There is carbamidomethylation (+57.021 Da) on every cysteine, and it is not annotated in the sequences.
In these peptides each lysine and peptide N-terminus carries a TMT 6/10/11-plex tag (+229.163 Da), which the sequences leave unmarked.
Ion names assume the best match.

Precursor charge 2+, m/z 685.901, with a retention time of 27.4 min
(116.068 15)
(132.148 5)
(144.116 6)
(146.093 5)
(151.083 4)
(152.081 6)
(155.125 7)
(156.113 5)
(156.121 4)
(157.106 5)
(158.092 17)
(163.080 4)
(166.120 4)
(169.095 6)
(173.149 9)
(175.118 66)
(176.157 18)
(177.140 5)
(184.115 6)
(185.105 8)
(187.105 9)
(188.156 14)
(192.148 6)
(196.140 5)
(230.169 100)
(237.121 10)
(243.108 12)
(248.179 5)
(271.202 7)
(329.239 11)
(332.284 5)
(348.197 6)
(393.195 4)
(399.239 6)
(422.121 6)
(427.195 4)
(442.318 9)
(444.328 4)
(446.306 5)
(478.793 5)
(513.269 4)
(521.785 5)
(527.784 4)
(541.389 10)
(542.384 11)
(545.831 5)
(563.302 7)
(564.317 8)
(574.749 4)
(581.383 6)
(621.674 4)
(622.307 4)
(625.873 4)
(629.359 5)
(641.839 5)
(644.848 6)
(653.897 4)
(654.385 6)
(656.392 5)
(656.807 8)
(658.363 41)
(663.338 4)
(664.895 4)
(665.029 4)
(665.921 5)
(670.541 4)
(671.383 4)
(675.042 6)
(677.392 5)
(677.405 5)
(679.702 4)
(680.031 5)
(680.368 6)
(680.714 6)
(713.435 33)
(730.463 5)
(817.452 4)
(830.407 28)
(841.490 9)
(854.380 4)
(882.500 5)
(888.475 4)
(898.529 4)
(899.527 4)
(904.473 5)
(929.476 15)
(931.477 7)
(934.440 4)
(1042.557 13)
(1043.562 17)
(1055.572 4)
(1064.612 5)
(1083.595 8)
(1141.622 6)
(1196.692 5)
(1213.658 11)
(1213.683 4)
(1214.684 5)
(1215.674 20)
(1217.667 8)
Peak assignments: y_1 175.118 | y_6 658.363 | y_8 830.407 | y_9 929.476 | y_10 1042.557 | y_10++ 521.785 | b_1 329.239 | b_2 442.318 | b_3 541.389 | b_5 713.435 | b_6 841.490 | b_7 898.529 | b_9 1083.595 | b_10 1196.692 | y_1-H2O 157.106 | y_1-NH3 158.092 | y_3-NH3 399.239 | y_5-NH3 513.269 | parent-NH3++ 677.392 | int QGG 243.108 | tag ion 230.169 | b_7 M+1 899.527
Interpretation: VLVGDQGGQLR
Chance of being right: 99%
Lower-ranked matches: none
Modifications: only the fixed ones
Formula: C56[13C]4H104N17[15N]O18
Calculated mass: 1369.7881 Da
Share of listed intensity explained: 46%
Cleavages seen: 8 of 10
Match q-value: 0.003
Protein: tRNA-splicing endonuclease positive effector (HaLaN_15055, A0A699Z7Z1)
Location: 350-360
Specificity: one end was not made by the enzyme

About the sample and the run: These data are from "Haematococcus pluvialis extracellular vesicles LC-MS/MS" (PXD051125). The sample: organism: Haematococcus pluvialis; material: extracellular vesicles from culture medium; treatment: high light (350 µmol/m2/s) and sodium acetate (45 mM) stress; extract: exosome protein extraction kit, tryptic peptides; method: TMT labelling, HPLC fractionation, LC-MS/MS. Enzyme: trypsin.